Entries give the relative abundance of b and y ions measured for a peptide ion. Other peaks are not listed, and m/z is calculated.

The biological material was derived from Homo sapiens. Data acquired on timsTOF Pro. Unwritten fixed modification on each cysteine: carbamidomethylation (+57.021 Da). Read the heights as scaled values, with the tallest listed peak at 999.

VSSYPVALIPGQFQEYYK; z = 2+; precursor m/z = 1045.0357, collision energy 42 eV
437.203	254	b4
473.239	438	y3
534.256	666	b5
602.282	999	y4
704.361	596	b7
817.445	639	b8
930.529	508	b9
1005.468	175	y7
1027.582	526	b10
1062.489	535	y8
1159.542	648	y9
1272.626	237	y10
1385.710	307	y11

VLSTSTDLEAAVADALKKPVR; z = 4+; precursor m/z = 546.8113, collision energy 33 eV
137.597	50	y2^2
371.240	252	y3
401.239	192	b4
406.279	278	y7^2
463.793	656	y8^2
488.271	464	b5
499.311	272	y9^2
499.335	424	y4
548.846	379	y10^2
584.364	535	y11^2
619.883	999	y12^2
627.430	923	y5
684.404	439	y13^2
704.346	278	b7
740.514	318	y6
740.946	490	y14^2
798.459	429	y15^2
811.551	383	y7
817.430	333	b8
926.578	182	y8
997.615	717	y9
1096.684	252	y10

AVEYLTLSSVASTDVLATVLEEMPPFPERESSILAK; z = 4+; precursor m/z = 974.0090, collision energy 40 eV
300.155	762	b3
463.219	269	b4
565.314	518	y10^2
576.303	343	b5
677.350	606	b6
735.901	450	y13^2
790.435	506	b7
865.943	412	y15^2
877.467	549	b8
903.526	400	y8
930.464	999	y16^2
987.006	481	y17^2
1036.540	531	y18^2
1063.567	144	b10
1087.064	793	y19^2
1122.583	375	y20^2
1134.604	674	b11
1228.659	556	y22^2
1380.212	593	y25^2

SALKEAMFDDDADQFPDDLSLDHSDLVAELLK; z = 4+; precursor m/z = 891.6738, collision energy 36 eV
497.239	261	b9^2
529.298	429	b5
554.753	47	b10^2
573.361	303	y5
600.335	356	b6
612.266	424	b11^2
647.785	763	b12^2
672.429	361	y6
731.376	314	b7
769.327	680	b14^2
785.513	277	y7
842.862	403	b15^2
878.444	282	b8
940.486	403	y17^2
1014.020	999	y18^2
1135.563	403	y20^2
1223.525	267	b11
1294.562	267	b12
1667.885	47	y15